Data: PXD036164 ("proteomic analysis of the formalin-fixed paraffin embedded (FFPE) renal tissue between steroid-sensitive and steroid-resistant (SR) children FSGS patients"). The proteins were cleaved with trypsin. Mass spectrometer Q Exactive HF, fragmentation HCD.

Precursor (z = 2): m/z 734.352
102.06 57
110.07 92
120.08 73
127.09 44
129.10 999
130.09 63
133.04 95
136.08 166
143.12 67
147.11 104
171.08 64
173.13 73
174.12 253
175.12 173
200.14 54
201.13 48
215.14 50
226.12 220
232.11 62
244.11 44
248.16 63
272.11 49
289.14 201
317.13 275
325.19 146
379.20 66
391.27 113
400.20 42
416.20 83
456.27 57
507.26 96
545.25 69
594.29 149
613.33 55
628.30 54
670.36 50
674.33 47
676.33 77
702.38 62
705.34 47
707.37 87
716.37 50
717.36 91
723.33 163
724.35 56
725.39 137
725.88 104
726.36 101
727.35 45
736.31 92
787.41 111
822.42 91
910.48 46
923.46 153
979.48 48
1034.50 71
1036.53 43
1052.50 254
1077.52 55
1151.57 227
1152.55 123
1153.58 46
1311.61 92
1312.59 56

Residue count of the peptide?
13 residues in total.

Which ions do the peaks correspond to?
y1+ +K = 147.11 | y2+ +T = 248.16 | y3+ +M = 379.20 | y5+ +GA = 507.26 | y6+ +S = 594.29 | y7+ +E = 723.33 | y8+ +V = 822.42 | y9+ +T = 923.46 | y10+ +E = 1052.50 | y11+ +V = 1151.57 | y12+ +C(+57.02) = 1311.61 | b2+ +(+57.02)-VC(+57.02) = 317.13 | b3+ +V = 416.20 | b4+ +E = 545.25 | y1-NH3+ = 130.09 | y7-H2O+ = 705.34 | y10-H2O+ = 1034.50 | b6-H2O+ = 727.35 | a1+ = 129.10 | a2+ = 289.14 | internal-TV-CO = 173.13 | internal-TV = 201.13 | imm(E) = 102.06 | imm(C(cam)) = 133.04

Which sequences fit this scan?
(+57.02)-VC(+57.02)VETVESGAMTK
Assignment confidence: 0.85
Next best: other [0.15]

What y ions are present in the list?
y1, y2, y3, y5, y6, y7, y8, y9, y10, y11 and y12.

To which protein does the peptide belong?
Isocitrate dehydrogenase [NADP], mitochondrial (IDH2, P48735), residues 401 to 413.